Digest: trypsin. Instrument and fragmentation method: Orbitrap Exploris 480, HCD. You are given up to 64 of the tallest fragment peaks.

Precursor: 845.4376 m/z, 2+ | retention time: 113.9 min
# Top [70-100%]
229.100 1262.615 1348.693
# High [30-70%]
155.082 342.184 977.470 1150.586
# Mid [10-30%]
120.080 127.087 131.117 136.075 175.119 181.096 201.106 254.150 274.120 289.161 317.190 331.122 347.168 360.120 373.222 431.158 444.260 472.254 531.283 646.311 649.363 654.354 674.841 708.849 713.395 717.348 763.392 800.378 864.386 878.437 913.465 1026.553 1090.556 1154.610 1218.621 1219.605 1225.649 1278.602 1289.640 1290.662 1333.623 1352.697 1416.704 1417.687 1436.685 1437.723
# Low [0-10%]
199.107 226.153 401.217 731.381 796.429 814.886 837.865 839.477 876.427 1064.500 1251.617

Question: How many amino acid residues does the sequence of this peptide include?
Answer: Number of residues: 15.

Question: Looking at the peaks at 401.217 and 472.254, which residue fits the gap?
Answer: Observed 71.037, residue mass 71.037, matched to alanine (A).

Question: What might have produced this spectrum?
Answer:
  GPVFAQLLM(ox)ADEINR | almost certain

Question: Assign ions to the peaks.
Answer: {"y1": 175.119, "y2": 289.161, "y4": 531.283, "y5": 646.311, "y6": 717.348, "y7": 864.386, "y8": 977.470, "y9": 1090.556, "y10": 1218.621, "y11": 1289.640, "b2": 155.082, "b3": 254.150, "b4": 401.217, "b5": 472.254, "b7": 713.395, "y8-CH4SO": 913.465, "y10-CH4SO": 1154.610, "y11-CH4SO": 1225.649, "b10-H2O": 1026.553, "a2": 127.087, "a3": 226.153, "a4": 373.222, "a5": 444.260, "internal FAQ": 347.168, "immonium F": 120.080}

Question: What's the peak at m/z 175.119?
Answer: At m/z 175.119 the ion is y1, which denotes the last residue (R), charge 1+.